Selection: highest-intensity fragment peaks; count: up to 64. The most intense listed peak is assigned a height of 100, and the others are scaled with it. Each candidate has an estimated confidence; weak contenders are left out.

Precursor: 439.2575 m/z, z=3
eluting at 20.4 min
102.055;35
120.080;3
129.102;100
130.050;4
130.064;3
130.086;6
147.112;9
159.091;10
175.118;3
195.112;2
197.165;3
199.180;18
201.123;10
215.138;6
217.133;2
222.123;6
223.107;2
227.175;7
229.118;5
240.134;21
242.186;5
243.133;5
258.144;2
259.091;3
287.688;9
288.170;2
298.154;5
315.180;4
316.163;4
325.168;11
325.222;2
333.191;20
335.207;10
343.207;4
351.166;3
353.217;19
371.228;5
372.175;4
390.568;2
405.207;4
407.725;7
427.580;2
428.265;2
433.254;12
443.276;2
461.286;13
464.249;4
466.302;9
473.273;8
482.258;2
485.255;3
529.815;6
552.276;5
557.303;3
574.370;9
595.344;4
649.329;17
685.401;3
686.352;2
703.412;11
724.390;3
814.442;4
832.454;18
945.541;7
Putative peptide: EKLLEELKWK (confidence 99%)
Mods: none
Molecular formula: C62H102N14O17
Intensity explained: 78%
Backbone bonds with an ion: 8 of 9
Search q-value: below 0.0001
Order taken from the database: E1-K2
Peak annotations:
| m/z | ion |
|---|---|
| 102.055 | a1 |
| 129.102 | y1-H2O |
| 130.086 | y1-NH3 |
| 147.112 | y1 |
| 159.091 | Imm-W |
| 199.180 | internal LL-CO |
| 215.138 | internal LE-CO |
| 227.175 | internal LL |
| 240.134 | b2-H2O |
| 242.186 | internal KL |
| 243.133 | internal LE |
| 258.144 | b2 |
| 259.091 | internal EE |
| 287.688 | y4++ |
| 315.180 | y2-H2O |
| 316.163 | y2-NH3 |
| 333.191 | y2 |
| 343.207 | y5-H2O++ |
| 353.217 | b3-H2O |
| 371.228 | b3 |
| 372.175 | internal LEE |
| 407.725 | y6-H2O++ |
| 428.265 | internal LKW |
| 433.254 | prec-H2O+++ |
| 443.276 | y3-H2O |
| 461.286 | y3 |
| 466.302 | b4-H2O |
| 473.273 | y7++ |
| 529.815 | y8++ |
| 557.303 | internal ELKW |
| 574.370 | y4 |
| 595.344 | b5-H2O |
| 685.401 | y5-H2O |
| 703.412 | y5 |
| 724.390 | b6-H2O |
| 814.442 | y6-H2O |
| 832.454 | y6 |
| 945.541 | y7 |

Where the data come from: Protease for the digest: trypsin. For these measurements the instrument was Orbitrap Exploris 480.